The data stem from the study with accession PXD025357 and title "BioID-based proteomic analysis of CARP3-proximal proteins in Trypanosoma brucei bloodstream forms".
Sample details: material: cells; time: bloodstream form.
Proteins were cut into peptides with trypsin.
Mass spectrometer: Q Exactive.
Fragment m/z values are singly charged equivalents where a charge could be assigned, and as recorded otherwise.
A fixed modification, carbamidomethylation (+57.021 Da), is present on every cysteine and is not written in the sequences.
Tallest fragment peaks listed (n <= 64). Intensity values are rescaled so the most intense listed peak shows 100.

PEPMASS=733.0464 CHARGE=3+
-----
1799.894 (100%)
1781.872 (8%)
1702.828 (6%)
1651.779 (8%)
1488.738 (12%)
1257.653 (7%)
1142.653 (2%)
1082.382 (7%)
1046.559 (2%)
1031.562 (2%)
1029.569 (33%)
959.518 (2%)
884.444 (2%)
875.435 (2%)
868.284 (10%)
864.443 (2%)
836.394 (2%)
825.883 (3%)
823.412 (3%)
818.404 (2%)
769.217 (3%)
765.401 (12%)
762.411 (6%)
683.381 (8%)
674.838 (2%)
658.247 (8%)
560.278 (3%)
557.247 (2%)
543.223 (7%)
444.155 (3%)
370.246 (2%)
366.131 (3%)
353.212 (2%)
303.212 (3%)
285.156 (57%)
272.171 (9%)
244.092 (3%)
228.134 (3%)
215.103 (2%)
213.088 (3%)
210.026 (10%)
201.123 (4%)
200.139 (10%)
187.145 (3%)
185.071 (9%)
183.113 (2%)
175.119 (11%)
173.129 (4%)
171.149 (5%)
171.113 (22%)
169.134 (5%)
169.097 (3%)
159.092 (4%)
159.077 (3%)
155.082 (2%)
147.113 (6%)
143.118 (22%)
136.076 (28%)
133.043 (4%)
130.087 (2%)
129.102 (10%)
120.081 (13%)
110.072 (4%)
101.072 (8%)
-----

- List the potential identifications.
    GINLPGCEVDLPAVSEKDRK (0.99)

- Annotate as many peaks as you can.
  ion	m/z
y1+	147.113
y2+	303.212
y6+	762.411
y9+	1029.569
y10+	1142.653
y14++	823.412
y15+	1702.828
y16+	1799.894
b2+	171.113
b3+	285.156
y1-H2O+	129.102
y1-NH3+	130.087
y16-H2O+	1781.872
a2+	143.118
internal PG	155.082
internal PA	169.097
internal IN-CO	200.139
internal VD	215.103
internal IN	228.134
internal PGCE	444.155
internal PGCEV	543.223
internal PGCEVD	658.247
imm. C(cam)	133.043

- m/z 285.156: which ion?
  m/z 285.156 is identified as b3+, representing the first 3 residues (GIN), charge 1+.

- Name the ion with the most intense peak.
  At m/z 1799.894 the ion is y16+, which denotes the last 16 residues (PGCEVDLPAVSEKDRK), charge 1+.